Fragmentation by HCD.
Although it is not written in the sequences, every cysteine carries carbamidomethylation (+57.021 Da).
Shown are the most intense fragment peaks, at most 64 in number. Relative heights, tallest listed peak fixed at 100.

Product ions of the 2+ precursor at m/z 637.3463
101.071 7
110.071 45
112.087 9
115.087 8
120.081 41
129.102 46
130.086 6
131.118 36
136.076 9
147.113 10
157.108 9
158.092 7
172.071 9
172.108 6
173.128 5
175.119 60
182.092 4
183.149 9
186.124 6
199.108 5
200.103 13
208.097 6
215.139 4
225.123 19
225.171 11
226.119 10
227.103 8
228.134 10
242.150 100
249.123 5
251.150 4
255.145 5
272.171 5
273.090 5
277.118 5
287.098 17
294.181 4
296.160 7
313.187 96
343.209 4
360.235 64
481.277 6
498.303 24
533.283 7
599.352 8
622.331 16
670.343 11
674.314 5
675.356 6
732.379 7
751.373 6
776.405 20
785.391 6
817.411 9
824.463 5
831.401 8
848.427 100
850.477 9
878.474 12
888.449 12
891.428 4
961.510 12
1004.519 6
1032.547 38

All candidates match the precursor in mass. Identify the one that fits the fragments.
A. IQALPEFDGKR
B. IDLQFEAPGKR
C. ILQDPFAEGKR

A
b and y ions matched: 9 for A, 3 for B and 2 for C.

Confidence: 99%
Ions assigned: 101.071 (immonium Q); 112.087 (immonium R-NH3); 120.081 (immonium F); 157.108 (y_1-H2O); 158.092 (y_1-NH3); 172.108 (QA-CO internal); 175.119 (y_1); 186.124 (GK internal); 199.108 (PE-CO internal); 200.103 (QA internal); 225.123 (b_2-NH3); 227.103 (PE internal); 242.150 (b_2); 249.123 (EF-CO internal); 277.118 (EF internal); 296.160 (b_3-NH3); 313.187 (b_3); 343.209 (y_3-NH3); 360.235 (y_3); 622.331 (y_5); 674.314 (PEFDGK internal); 751.373 (y_6); 831.401 (y_7-NH3); 848.427 (y_7); 961.510 (y_8); 1032.547 (y_9)